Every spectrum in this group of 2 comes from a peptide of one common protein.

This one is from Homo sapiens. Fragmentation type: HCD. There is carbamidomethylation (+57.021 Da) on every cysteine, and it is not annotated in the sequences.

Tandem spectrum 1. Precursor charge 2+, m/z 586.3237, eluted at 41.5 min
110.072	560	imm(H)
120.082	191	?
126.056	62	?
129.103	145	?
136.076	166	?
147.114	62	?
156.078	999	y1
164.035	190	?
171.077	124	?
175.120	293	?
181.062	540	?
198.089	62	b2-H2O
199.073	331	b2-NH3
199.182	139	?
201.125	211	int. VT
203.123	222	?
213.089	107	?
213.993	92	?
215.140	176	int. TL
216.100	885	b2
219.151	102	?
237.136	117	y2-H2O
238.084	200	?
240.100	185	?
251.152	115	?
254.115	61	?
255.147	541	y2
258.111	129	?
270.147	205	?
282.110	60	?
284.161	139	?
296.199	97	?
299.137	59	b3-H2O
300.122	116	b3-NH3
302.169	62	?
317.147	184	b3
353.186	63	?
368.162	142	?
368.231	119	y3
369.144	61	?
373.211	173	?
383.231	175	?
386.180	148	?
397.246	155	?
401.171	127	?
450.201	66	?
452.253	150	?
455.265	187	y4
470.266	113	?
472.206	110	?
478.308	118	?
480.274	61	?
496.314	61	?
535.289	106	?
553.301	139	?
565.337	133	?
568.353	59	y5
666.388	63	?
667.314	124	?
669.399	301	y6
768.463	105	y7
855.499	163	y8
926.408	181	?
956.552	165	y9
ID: SQTSVTLSIVH
Probability correct: 0.99

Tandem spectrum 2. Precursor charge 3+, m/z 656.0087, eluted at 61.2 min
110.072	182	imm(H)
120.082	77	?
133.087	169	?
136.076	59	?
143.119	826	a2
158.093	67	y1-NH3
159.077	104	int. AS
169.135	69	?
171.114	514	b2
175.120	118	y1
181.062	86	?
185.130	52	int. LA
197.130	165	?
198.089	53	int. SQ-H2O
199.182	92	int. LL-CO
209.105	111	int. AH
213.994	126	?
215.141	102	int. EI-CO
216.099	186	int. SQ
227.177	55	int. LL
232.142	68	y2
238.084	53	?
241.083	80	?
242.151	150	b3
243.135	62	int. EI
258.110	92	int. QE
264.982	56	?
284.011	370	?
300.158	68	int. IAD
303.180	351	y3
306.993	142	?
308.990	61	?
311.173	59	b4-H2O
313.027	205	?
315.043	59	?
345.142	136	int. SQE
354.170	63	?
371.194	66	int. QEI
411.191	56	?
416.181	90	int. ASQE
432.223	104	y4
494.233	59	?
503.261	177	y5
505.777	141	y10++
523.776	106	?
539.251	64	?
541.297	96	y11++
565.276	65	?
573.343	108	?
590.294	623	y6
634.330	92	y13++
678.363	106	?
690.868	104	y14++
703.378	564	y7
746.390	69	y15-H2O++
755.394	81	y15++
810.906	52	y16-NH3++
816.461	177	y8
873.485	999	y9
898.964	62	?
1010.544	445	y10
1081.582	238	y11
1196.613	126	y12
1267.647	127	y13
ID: GLASQEIADAHGLLSAEAGR
Probability correct: 0.99

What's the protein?
Amyloid-beta A4 precursor protein-binding family A member 3 (APBA3, O96018).

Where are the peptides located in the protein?
GLASQEIADAHGLLSAEAGR (90-109), SQTSVTLSIVH (469-479).

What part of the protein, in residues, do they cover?
Residue count: 31 covered of 575 total (5%).